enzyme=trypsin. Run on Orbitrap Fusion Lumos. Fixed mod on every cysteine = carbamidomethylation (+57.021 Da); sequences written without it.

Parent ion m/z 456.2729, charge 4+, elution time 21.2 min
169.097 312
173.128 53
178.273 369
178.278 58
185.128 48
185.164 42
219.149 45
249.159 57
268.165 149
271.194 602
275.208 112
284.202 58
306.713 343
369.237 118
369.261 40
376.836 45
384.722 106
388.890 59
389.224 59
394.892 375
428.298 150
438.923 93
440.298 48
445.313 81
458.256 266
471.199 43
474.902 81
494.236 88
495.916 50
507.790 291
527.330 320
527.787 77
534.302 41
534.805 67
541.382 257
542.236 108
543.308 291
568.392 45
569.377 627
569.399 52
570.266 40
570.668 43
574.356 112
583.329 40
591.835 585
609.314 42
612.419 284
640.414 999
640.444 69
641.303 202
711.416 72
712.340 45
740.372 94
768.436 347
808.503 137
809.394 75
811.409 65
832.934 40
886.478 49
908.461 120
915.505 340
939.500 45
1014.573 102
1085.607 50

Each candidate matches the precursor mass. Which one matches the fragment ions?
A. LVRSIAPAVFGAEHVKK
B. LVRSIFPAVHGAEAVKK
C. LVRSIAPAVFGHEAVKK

Option C.

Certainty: 99%
Peak labels: [(169.097, "internal AP"), (185.128, "internal IA"), (185.164, "a2"), (268.165, "internal PAV"), (275.208, "y2"), (369.237, "b7++"), (369.261, "b3"), (384.722, "y7++"), (394.892, "y11+++"), (445.313, "y4"), (458.256, "y8++"), (471.199, "internal FGHE"), (507.790, "y9++"), (534.302, "y10-H2O++"), (541.382, "a5"), (543.308, "y10++"), (569.377, "b5"), (574.356, "y5"), (591.835, "y11++"), (609.314, "internal PAVFGH"), (612.419, "a6"), (640.414, "b6"), (711.416, "y6"), (768.436, "y7"), (808.503, "b8"), (915.505, "y8"), (1014.573, "y9"), (1085.607, "y10")]